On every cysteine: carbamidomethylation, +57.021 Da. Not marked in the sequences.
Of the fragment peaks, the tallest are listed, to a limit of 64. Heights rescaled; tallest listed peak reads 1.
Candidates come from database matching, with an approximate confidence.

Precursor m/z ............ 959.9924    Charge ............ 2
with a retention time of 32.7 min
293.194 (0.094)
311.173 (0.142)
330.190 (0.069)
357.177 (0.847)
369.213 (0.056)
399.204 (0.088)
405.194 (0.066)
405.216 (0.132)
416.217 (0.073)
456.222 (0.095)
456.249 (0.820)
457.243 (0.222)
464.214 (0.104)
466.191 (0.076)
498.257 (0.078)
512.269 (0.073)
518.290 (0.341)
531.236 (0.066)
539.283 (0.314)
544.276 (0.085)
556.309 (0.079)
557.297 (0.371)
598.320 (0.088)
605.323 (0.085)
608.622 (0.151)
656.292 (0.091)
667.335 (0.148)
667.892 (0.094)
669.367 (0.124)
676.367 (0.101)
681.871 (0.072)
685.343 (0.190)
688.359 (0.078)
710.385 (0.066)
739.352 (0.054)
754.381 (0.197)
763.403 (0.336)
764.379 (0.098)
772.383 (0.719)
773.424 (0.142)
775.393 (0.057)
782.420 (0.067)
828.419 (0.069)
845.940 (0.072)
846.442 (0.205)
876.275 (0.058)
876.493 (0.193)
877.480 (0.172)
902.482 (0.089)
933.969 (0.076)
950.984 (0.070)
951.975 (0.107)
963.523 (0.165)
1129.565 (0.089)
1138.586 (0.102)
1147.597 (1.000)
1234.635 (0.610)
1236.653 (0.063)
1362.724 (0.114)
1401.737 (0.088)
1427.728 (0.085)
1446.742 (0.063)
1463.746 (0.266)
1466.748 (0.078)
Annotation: y3 (405.216) | y4 (518.290) | y5 (605.323) | y6 (676.367) | y7 (763.403) | y8 (876.493) | y9 (963.523) | y11 (1147.597) | y12 (1234.635) | y14 (1463.746) | y16++ (845.940) | y17++ (902.482) | b3 (357.177) | b4 (456.249) | b5 (557.297) | b6 (685.343) | b7 (772.383) | y11-H2O (1129.565) | y14-NH3 (1446.742) | b5-H2O (539.283) | b6-H2O (667.335) | b7-H2O (754.381) | b11-H2O (1138.586) | parent-H2O++ (950.984) | int VTQS (416.217) | int QVTQ (457.243)
Best candidate: DIQVTQSPSSLSASLTER
Chance of being right: 0.99
Also possible: nothing close
PTMs: none
Elemental formula: C79H135N23O32
Share of listed intensity explained: 69%
Cleavage: one end was not made by the enzyme
Residues whose order the peaks leave open: P8-S9, T16-R18

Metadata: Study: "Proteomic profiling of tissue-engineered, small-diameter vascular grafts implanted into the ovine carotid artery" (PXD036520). Biological source: Ovis aries. Cleaved with trypsin. The instrument used was timsTOF Pro.